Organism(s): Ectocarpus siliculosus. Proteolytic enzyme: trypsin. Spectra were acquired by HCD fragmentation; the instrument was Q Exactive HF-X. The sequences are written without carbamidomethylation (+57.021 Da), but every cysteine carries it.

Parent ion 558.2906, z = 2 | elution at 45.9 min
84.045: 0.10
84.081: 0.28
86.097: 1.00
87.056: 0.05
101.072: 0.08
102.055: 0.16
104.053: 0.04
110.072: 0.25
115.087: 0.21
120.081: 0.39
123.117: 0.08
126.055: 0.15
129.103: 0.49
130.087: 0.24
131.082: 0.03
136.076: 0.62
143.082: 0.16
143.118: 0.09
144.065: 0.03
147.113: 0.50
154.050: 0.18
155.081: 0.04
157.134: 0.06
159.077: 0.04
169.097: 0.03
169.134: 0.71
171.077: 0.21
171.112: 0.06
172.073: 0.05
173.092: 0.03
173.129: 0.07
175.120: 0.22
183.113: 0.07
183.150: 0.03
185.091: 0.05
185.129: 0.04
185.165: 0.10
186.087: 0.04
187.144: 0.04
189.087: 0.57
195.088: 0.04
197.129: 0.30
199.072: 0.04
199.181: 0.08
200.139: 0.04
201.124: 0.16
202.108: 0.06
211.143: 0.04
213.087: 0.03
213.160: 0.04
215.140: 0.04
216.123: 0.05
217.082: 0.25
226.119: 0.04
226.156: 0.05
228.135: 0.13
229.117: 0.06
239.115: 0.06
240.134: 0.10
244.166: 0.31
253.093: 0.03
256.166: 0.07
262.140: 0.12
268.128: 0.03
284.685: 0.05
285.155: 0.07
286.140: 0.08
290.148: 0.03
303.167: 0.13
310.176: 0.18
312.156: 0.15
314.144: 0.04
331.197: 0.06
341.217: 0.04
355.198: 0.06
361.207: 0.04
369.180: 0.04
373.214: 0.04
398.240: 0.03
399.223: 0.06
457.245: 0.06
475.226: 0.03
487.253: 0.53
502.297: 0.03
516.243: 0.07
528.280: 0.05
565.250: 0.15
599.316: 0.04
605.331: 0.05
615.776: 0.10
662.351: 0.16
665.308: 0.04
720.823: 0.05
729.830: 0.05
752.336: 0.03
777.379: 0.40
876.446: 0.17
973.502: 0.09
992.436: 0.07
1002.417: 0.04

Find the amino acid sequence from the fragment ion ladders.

The precursor at m/z 558.2906 with charge 2+ has a neutral mass of 1114.567 Da.

y ions, from the C-terminus, starting at water plus a proton (19.018):
y1 147.113: +128.095 = K
y2 262.140: +115.027 = D
y3 361.207: +99.067 = V
y5 605.331: +244.124 = possibly F + P, or L/I + M (order not shown)
y6 662.351: +57.020 = G
y7 777.379: +115.028 = D
y8 876.446: +99.067 = V
y9 973.502: +97.056 = P
Interval from the last y ion to the full peptide (MH+): 142.07 = a mass that would fit A + A

b series, N-terminal end first, starting from the mass of a proton (1.007):
b2 143.082: +142.075 = a mass that would fit A + A
b3 240.134: +97.052 = P

These steps get as far as <142.075>PVDG<244.124>VDK, leaving the gaps open.

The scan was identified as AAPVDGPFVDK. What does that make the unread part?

142.075 = AA (calculated 142.074)
244.124 = PF (calculated 244.121)
Peptide mass: 1114.566 Da (calculated).

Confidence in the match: 0.99
Labelled peaks:
  84.081 immonium K-NH3
  115.087 a2
  120.081 immonium F
  129.103 y1-H2O
  130.087 y1-NH3
  143.082 b2
  147.113 y1
  240.134 b3
  262.140 y2
  303.167 y5^2
  312.156 int PVD
  361.207 y3
  369.180 int PVDG
  487.253 y9^2
  605.331 y5
  662.351 y6
  777.379 y7
  876.446 y8
  973.502 y9